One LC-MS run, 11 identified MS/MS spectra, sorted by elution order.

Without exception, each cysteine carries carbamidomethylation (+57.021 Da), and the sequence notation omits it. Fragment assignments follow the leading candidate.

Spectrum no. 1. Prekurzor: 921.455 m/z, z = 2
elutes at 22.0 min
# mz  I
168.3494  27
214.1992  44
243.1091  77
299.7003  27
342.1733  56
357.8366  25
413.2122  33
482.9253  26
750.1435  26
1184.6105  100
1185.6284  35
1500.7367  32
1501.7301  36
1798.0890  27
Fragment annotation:
m/z 1184.6105: y10
m/z 243.1091: b2
m/z 342.1733: b3
m/z 1501.7301: y13 isotope
m/z 413.2122: b4
m/z 1500.7367: y13
Leading candidate: NQVAMNPHNTVFDAKR, strong

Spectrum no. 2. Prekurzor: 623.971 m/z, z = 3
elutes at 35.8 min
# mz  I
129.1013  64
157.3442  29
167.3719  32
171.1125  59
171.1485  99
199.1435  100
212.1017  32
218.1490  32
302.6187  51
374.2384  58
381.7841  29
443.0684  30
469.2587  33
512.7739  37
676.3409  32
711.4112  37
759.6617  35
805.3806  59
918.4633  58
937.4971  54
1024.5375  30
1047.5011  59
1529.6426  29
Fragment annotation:
m/z 129.1013: y1-H2O
m/z 171.1125: a2
m/z 374.2384: y4
m/z 512.7739: y10²⁺
m/z 711.4112: y7
m/z 469.2587: y9²⁺
m/z 218.1490: y2
m/z 1024.5375: y10
Leading candidate: TPNEAAFDSPESHIGVAK, strong

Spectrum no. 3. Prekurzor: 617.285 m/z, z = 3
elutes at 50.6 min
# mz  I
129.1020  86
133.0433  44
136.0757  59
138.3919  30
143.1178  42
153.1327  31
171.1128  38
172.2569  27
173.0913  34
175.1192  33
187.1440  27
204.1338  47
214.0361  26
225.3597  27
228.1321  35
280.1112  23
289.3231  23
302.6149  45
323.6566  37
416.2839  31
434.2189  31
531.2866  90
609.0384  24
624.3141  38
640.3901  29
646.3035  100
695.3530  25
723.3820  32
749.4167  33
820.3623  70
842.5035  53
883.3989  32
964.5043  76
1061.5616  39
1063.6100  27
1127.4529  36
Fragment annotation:
m/z 646.3035: y6
m/z 129.1020: y1-H2O
m/z 820.3623: y8
m/z 133.0433: imm. C(cam)
m/z 624.3141: b6
m/z 323.6566: y6²⁺
m/z 1127.4529: y10
m/z 723.3820: b7
m/z 883.3989: b8
m/z 434.2189: y4
Leading candidate: SKGFGFVCFSSPDEASK, strong

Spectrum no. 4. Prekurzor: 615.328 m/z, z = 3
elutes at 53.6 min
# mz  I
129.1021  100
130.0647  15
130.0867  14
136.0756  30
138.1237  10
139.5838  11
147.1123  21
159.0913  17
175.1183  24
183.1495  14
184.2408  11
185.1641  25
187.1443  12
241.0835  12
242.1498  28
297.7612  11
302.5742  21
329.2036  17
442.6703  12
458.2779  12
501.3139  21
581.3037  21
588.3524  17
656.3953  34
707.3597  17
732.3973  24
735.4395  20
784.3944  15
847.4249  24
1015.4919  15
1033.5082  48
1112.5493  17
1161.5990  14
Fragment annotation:
m/z 1033.5082: y10
m/z 242.1498: b3
m/z 847.4249: y9
m/z 175.1183: y1
m/z 732.3973: y8
m/z 501.3139: y5
m/z 581.3037: y11²⁺
m/z 159.0913: imm. W
m/z 1015.4919: y10-H2O
m/z 1161.5990: y11
Leading candidate: GALQEAIKWDGSSGGVIR, strong

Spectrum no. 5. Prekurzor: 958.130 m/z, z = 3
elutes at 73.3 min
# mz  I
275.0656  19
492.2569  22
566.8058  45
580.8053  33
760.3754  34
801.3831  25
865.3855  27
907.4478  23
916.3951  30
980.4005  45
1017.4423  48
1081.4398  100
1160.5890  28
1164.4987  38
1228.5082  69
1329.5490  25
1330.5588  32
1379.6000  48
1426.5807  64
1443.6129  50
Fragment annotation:
m/z 1081.4398: y9
m/z 1228.5082: y10
m/z 1426.5807: y12-NH3
m/z 1443.6129: y12
m/z 1379.6000: y12-CH4SO
m/z 1017.4423: y9-CH4SO
m/z 980.4005: y8
m/z 760.3754: b6
m/z 580.8053: b10²⁺
m/z 1330.5588: y11 isotope
m/z 916.3951: y8-CH4SO
m/z 1160.5890: b10
m/z 865.3855: y7
m/z 1329.5490: y11
m/z 907.4478: b7
m/z 492.2569: y4
Leading candidate: LM(+15.99)KEEIFGPVVAVNTFTDEEDVM(+15.99)AR, strong

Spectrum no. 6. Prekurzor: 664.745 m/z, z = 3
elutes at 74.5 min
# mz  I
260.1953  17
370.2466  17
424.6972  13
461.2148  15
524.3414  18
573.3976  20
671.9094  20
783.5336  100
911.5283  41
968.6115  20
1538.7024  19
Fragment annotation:
m/z 783.5336: y7
m/z 911.5283: b11
m/z 968.6115: y9
m/z 573.3976: y5
m/z 524.3414: int PLSLL
m/z 370.2466: b4
m/z 260.1953: y2
Leading candidate: VKAAVLGASGGIGQPLSLLLK, strong

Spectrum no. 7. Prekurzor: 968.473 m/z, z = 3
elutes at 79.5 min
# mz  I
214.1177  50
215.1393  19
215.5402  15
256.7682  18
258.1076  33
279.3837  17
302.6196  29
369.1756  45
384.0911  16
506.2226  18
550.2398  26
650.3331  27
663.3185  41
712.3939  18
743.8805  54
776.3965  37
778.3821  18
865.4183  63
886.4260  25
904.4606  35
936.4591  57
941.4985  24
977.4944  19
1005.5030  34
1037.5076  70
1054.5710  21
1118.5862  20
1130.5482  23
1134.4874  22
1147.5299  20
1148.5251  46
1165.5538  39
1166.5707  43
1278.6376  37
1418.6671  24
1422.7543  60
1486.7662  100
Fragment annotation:
m/z 1037.5076: y10
m/z 865.4183: y8
m/z 936.4591: y9
m/z 1148.5251: y11-NH3
m/z 1165.5538: y11
m/z 1278.6376: y12
m/z 650.3331: y6
m/z 1147.5299: y11-H2O
m/z 977.4944: b8
m/z 778.3821: y7
Leading candidate: EKLCYVALDFEQEIQTASQSSSLEK, strong

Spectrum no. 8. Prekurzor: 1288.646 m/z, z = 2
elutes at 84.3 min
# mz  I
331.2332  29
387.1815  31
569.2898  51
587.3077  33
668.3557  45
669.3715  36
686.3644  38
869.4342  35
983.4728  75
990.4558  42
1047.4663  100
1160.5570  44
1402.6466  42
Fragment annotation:
m/z 1047.4663: y11
m/z 983.4728: y11-CH4SO
m/z 569.2898: b6-H2O
m/z 668.3557: b7-H2O
m/z 1160.5570: y12
m/z 1402.6466: y14
m/z 990.4558: y10
m/z 686.3644: b7
m/z 869.4342: y9-CH4SO
m/z 587.3077: b6
m/z 387.1815: b4
m/z 331.2332: y3
Leading candidate: LGSEVTVVEFLNQIGGPGM(+15.99)DADIAK, strong

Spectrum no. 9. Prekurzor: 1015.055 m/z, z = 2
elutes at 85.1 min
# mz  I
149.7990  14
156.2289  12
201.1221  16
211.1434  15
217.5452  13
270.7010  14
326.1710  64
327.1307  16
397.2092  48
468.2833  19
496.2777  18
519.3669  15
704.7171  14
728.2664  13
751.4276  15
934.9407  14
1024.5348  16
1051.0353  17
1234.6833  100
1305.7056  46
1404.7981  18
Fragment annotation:
m/z 1234.6833: y11
m/z 326.1710: b3
m/z 1305.7056: y12
m/z 1404.7981: y13
m/z 201.1221: a2
m/z 1024.5348: y9
m/z 211.1434: int PL
m/z 751.4276: y7
Leading candidate: EVPLDAVAPILCAGITVYK, strong

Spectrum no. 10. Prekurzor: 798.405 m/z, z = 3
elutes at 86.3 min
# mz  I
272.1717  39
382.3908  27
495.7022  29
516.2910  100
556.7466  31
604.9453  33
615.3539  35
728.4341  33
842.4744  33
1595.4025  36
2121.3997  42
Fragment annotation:
m/z 516.2910: y4
m/z 272.1717: y2
m/z 615.3539: y5
m/z 842.4744: y7
m/z 728.4341: y6
Leading candidate: FDGALNVDLTEFQTNLVPFPR, strong

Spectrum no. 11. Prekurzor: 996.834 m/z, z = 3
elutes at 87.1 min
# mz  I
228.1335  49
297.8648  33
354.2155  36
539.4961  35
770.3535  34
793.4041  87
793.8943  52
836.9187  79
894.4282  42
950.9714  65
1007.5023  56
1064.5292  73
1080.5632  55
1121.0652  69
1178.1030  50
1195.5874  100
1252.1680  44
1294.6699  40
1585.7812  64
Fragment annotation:
m/z 1195.5874: y11
m/z 793.4041: y15²⁺
m/z 836.9187: y16²⁺
m/z 1064.5292: y20²⁺
m/z 1121.0652: y21²⁺
m/z 950.9714: y18²⁺
m/z 1585.7812: y15
m/z 1007.5023: y19²⁺
m/z 1080.5632: y10
m/z 228.1335: int IN
m/z 894.4282: y17²⁺
m/z 1294.6699: y12
Leading candidate: VDGSEFLINLIDSPGHVDFSSEVTAALR, strong

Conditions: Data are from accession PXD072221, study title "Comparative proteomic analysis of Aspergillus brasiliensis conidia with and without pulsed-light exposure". This one is from Aspergillus brasiliensis CBS 101740. Shotgun proteomics compared Aspergillus brasiliensis conidia exposed to a high-fluence pulsed-light treatment (xenon lamp) with untreated conidia, to assess molecular alterations such as oxidative damage. Four biological replicates per condition, label-free. Conditions of this sample: strain: CBS 101740; material: conidia; treatment: pulsed light; dose: 1.24 J/cm2. The sample was digested using trypsin. Acquired on Q Exactive HF.